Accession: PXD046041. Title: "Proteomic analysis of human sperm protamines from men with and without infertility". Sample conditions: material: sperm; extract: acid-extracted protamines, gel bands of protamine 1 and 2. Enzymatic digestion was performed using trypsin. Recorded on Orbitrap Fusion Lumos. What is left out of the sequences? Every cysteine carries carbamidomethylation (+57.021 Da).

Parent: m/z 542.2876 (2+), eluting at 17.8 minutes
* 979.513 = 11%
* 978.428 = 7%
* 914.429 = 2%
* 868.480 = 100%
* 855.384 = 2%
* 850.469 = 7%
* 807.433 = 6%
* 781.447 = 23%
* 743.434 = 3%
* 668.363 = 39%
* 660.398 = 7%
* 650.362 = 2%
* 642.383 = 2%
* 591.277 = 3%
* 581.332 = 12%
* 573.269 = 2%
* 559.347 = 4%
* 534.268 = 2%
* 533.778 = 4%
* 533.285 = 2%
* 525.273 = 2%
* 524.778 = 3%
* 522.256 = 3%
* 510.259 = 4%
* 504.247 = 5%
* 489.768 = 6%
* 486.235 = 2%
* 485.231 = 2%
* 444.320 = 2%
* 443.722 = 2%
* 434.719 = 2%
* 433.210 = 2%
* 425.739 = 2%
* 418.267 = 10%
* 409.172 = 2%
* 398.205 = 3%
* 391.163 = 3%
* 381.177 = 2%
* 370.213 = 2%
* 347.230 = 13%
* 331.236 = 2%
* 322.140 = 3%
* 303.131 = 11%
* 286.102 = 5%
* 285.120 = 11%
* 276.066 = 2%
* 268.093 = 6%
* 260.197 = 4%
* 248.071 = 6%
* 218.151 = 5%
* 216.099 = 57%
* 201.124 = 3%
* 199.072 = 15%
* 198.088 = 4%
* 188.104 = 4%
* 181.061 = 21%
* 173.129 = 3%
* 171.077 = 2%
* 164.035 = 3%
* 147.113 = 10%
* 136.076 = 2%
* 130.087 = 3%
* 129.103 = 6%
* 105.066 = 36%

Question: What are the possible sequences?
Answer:
1. SQSLSYASLK (99%)

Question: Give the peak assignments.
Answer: 129.103 is y1-H2O, 130.087 is y1-NH3, 136.076 is imm(Y), 147.113 is y1, 173.129 is int(SL-CO), 188.104 is a2, 198.088 is b2-H2O, 199.072 is b2-NH3, 201.124 is int(SL), 216.099 is b2, 260.197 is y2, 285.120 is b3-H2O, 286.102 is b3-NH3, 303.131 is b3, 322.140 is int(SYA), 347.230 is y3, 398.205 is b4-H2O, 409.172 is int(SYAS), 418.267 is y4, 425.739 is y8-H2O^2+, 489.768 is y9-H2O^2+, 533.285 is prec-H2O^2+, 533.778 is prec-NH3^2+, 581.332 is y5, 668.363 is y6, 781.447 is y7, 850.469 is y8-H2O, 868.480 is y8, 979.513 is y9-NH3

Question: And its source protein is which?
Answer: A-kinase anchor protein 4 (AKAP4, Q5JQC9), residues 443 to 452.